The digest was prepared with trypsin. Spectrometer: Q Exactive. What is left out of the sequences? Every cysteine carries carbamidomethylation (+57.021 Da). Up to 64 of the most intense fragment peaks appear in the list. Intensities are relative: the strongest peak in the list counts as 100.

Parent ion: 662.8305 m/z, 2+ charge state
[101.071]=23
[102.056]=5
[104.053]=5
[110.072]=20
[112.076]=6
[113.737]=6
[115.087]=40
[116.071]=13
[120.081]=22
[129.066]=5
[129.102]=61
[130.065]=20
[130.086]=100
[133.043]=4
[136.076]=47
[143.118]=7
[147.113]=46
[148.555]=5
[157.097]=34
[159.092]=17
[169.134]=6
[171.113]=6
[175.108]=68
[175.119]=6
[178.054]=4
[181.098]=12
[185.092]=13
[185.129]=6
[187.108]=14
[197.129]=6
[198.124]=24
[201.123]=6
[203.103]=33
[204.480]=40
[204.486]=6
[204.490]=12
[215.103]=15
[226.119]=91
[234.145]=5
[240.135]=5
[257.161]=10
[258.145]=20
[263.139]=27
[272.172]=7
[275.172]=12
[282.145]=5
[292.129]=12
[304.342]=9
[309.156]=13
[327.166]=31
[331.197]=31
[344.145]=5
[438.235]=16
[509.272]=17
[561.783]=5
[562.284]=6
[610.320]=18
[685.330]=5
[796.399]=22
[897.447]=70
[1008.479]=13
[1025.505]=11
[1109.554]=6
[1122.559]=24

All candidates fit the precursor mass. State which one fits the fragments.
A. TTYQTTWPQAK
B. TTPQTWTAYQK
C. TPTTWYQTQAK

TTPQTWTAYQK, candidate B. The b and y ion matches total 4 for A, 11 for B and 2 for C.

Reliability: 99%
Explained peaks: 130.086 = y1-17; 226.119 = int(PQ); 897.447 = y7; 175.108 = a2; 129.102 = y1-18; 136.076 = Imm-Y; 147.113 = y1; 203.103 = b2; 327.166 = int(TPQ); 1122.559 = y9; 198.124 = int(PQ-28); 101.071 = Imm-Q; 796.399 = y6; 258.145 = y2-17; 610.320 = y5; 509.272 = y4; 159.092 = Imm-W; 438.235 = y3; 185.092 = b2-18; 1008.479 = y8-17; 309.156 = int(TPQ-18); 292.129 = int(YQ); 275.172 = y2; 1025.505 = y8; 257.161 = y2-18; 562.284 = y9^2+i; 685.330 = int(PQTWTA); 282.145 = b3-18; 561.783 = y9^2